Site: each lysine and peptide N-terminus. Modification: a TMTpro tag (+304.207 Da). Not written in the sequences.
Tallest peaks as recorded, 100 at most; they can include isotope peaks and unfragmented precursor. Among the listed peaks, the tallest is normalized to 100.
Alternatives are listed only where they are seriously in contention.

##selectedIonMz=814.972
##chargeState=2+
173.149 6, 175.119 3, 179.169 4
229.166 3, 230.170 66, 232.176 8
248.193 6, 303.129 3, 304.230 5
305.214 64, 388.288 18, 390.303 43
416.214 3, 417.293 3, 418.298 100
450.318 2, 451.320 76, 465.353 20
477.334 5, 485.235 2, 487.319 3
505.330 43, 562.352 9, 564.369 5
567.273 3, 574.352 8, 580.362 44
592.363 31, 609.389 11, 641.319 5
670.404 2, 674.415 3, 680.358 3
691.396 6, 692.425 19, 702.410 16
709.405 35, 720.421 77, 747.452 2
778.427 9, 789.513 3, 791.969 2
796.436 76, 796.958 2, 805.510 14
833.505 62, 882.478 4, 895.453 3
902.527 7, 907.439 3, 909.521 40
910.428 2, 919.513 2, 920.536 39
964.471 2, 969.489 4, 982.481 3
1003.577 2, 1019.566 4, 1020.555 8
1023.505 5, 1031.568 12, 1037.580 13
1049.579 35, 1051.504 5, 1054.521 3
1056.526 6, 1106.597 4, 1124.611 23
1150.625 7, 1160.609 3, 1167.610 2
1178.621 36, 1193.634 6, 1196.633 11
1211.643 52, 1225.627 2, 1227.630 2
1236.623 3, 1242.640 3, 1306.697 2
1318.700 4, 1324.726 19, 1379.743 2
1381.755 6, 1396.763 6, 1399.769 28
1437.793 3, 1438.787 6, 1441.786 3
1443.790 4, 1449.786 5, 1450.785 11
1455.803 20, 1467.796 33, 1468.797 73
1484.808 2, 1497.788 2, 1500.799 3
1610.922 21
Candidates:
1) LSSQLSEEK [firm, 99%]
Molecular formula: C58[13C]14H123N13[15N]4O24
Matched intensity: 67%
Source protein: Protein LYRIC (Mtdh, Q80WJ7)
Protein positions: 292-300
Protein's organism: Mus musculus
Peak identities:
m/z 303.129: int(SSQ)
m/z 305.214: intact tag
m/z 390.303: a1
m/z 416.214: int(SSQL)
m/z 418.298: b1
m/z 451.320: y1
m/z 477.334: a2
m/z 487.319: b2-H2O
m/z 505.330: b2
m/z 562.352: y2-H2O
m/z 564.369: a3
m/z 574.352: b3-H2O
m/z 580.362: y2
m/z 592.363: b3
m/z 691.396: y3-H2O
m/z 692.425: a4
m/z 702.410: b4-H2O
m/z 709.405: y3
m/z 720.421: b4
m/z 778.427: y4-H2O
m/z 796.436: y4
m/z 805.510: a5
m/z 833.505: b5
m/z 902.527: b6-H2O
m/z 909.521: y5
m/z 920.536: b6
m/z 1019.566: y6-H2O
m/z 1020.555: y6-NH3
m/z 1031.568: b7-H2O
m/z 1037.580: y6
m/z 1049.579: b7
m/z 1106.597: y7-H2O
m/z 1124.611: y7
m/z 1150.625: a8
m/z 1160.609: b8-H2O
m/z 1178.621: b8
m/z 1193.634: y8-H2O
m/z 1211.643: y8

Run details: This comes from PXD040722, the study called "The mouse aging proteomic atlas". Organism of origin: Mus musculus. Enzyme: trypsin. For these measurements the instrument was Orbitrap Fusion Lumos.